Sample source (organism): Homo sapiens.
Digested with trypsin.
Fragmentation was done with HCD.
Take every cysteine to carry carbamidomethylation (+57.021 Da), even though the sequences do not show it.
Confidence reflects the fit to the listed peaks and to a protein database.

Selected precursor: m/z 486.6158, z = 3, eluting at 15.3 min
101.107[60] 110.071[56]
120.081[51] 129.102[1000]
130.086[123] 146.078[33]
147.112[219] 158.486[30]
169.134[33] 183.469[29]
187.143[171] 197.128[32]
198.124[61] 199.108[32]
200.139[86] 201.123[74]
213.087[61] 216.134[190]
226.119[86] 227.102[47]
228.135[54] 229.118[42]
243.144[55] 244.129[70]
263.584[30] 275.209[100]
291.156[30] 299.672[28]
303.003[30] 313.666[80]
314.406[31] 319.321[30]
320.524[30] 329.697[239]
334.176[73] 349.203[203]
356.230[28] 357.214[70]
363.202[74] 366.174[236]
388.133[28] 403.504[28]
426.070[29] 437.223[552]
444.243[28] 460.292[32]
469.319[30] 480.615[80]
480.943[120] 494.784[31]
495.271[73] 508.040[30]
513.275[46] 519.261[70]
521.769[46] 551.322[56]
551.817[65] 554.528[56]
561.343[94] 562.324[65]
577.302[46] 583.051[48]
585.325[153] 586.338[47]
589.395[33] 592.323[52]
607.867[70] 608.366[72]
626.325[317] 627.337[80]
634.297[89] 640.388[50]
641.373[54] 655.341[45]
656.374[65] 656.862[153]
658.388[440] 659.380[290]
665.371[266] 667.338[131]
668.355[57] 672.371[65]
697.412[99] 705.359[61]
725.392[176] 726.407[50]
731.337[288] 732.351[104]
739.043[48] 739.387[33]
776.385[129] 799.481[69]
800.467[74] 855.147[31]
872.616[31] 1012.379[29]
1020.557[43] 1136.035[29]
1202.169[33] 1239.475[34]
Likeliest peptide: KN[+0.9840]ILDSKPTANKK (prob. 0.99)
Modifications: deamidation on N2
Formula: C63H112N18O21
Explained peaks: y1 147.112; y2 275.209; y4 460.292; y5 561.343; y6 658.388; y6 2+ 329.697; y9 2+ 494.784; y10 2+ 551.322; y11 2+ 607.867; y12 2+ 665.371; b2 244.129; b3 357.214; b5 585.325; b7 800.467; b11 2+ 592.323; b12 2+ 656.374; y1-H2O 129.102; y1-NH3 130.086; y6-H2O 640.388; y6-NH3 641.373; y12-NH3 2+ 656.862; b2-H2O 226.119; b2-NH3 227.102; b6-NH3 655.341; a1 101.107; a2 216.134; prec-H2O 3+ 480.615; prec-NH3 3+ 480.943; y11 2+ iso1 608.366